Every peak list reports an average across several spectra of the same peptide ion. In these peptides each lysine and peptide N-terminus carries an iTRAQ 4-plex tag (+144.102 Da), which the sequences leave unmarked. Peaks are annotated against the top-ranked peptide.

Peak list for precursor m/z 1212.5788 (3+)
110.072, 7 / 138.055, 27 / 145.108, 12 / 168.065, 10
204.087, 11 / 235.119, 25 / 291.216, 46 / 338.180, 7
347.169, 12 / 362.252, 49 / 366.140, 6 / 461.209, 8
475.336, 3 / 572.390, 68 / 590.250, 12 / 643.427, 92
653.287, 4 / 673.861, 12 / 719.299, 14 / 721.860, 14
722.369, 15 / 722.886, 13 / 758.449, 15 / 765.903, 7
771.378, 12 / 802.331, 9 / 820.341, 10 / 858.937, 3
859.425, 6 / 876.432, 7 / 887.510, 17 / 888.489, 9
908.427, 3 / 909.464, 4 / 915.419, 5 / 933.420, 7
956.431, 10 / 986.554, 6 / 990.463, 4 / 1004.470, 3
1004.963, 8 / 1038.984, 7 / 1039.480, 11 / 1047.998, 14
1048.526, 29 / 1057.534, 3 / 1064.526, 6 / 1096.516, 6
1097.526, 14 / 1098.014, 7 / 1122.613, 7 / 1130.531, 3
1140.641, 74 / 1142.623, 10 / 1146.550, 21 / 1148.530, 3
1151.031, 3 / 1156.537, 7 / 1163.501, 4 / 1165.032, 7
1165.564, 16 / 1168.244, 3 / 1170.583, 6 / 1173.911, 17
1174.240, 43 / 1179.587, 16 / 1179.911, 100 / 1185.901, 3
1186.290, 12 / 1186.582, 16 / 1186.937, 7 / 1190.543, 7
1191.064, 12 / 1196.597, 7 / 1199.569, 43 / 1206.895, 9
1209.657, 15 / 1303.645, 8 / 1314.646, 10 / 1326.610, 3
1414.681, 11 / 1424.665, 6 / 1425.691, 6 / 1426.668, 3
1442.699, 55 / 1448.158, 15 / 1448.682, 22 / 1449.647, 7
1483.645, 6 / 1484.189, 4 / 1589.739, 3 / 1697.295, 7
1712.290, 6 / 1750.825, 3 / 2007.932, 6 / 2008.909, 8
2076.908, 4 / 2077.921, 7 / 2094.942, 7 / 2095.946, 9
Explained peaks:
1179.911 precursor-98^3+
643.427 y5
1140.641 y10
572.390 y4
1442.699 b12
362.252 y2
291.216 y1
1199.569 b22-98^2+
1048.526 y20-98^2+
235.119 int PH
1448.682 b27-98^2+ 13C
1146.550 b9
887.510 y7
1448.158 b27-98^2+
1209.657 y11-98
758.449 y6
722.369 b12^2+ 13C
1047.998 b19^2+
1097.526 y20^2+
721.860 b12^2+
719.299 b5
145.108 intact tag
590.250 b4
673.861 y12-98^2+
771.378 y13^2+
347.169 b2
1039.480 b19-17^2+
1314.646 b11
820.341 b6
1206.895 precursor-17^3+
2095.946 b19 13C
802.331 b6-18
461.209 b3
2008.909 b18 13C
1004.963 b18^2+ 13C
1038.984 b19-18^2+
110.072 imm H
1122.613 y10-18
2077.921 b19-17
1156.537 b21-17^2+
1165.032 b21^2+
933.420 b7
1196.597 y23-98^2+
1098.014 y20^2+ 13C
765.903 y14-98^2+
2094.942 b19
1096.516 b20^2+
986.554 y8
1424.665 b12-18
859.425 y16-98^2+ 13C
2007.932 b18
1425.691 b12-17
915.419 b7-18
990.463 b8
475.336 y3
1426.668 y12-18
1004.470 b18^2+
858.937 y16-98^2+
1750.825 b15
Interpretation: SDNEETLGRPAQPPNAGESPHS(ph)PGVEDAPIAK
Conf.: 0.99
Elemental formula: C145[13C]6H240N43[15N]2O57P | Calculated mass: 3634.7144 Da | Bond coverage: 24 of 31 | Protein: LIM domain and actin-binding protein 1 (Lima1, Q9ERG0) | Location: 467-498 | Organism: Mus musculus | Order not fixed by the main ion series: S1-D2, P10-A11, P13-N15, A16-E18, P23-G24

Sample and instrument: Sample from Mus musculus. These are HCD spectra.